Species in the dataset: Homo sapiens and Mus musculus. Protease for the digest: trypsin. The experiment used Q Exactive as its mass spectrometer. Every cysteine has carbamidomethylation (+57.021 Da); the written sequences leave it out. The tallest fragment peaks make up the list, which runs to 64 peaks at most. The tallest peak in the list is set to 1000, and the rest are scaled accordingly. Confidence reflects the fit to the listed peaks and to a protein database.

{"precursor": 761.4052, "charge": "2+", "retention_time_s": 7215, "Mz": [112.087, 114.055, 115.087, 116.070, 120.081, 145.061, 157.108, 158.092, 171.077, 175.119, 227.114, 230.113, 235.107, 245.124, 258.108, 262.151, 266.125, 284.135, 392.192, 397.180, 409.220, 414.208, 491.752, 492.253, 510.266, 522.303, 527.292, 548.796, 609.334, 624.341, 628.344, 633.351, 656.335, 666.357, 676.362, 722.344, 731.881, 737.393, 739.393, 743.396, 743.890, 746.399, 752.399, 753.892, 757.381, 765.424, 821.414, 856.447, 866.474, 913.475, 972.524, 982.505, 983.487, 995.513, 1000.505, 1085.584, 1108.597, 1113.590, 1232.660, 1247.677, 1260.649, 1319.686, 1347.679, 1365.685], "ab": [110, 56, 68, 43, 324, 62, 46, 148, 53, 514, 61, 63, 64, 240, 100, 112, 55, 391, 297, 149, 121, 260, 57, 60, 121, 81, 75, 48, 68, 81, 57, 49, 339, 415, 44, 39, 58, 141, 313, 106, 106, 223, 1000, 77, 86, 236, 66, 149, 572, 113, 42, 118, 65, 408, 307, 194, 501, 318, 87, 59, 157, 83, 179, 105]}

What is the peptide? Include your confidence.
1. (ac)-AGSRLETVGSIFSR [99%]

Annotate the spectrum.
mz,ion
112.09,Imm-R-NH3
114.06,b1
120.08,Imm-F
145.06,int GS
157.11,y1-H2O
158.09,y1-NH3
171.08,b2
175.12,y1
230.11,a3
235.11,int FS
245.12,y2-NH3
258.11,b3
262.15,y2
392.19,y3-NH3
397.18,b4-NH3
409.22,y3
414.21,b4
491.75,b10-H2O^2+
492.25,b10-H2O^2+ isotope
510.27,b5-NH3
522.30,y4
527.29,b5
609.33,y5
624.34,y11-NH3^2+
628.34,a6
656.34,b6
666.36,y6
676.36,y12^2+
752.40,precursor-H2O^2+
757.38,b7
765.42,y7
856.45,b8
866.47,y8
913.48,b9
983.49,b10-NH3
995.51,y9
1000.51,b10
1108.60,y10
1113.59,b11
1232.66,a12
1247.68,y11-NH3
1260.65,b12
1319.69,a13
1347.68,b13

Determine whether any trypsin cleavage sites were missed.
Cleavage was missed after R4, for a total of 1.

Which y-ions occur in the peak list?
y1, y2, y3, y4, y5, y6, y7, y8, y9, y10 and y12.

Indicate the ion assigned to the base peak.
The ion precursor-H2O^2+ accounts for m/z 752.399: the whole peptide after loss of water.

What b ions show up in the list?
b1, b2, b3, b4, b5, b6, b7, b8, b9, b10, b11, b12 and b13.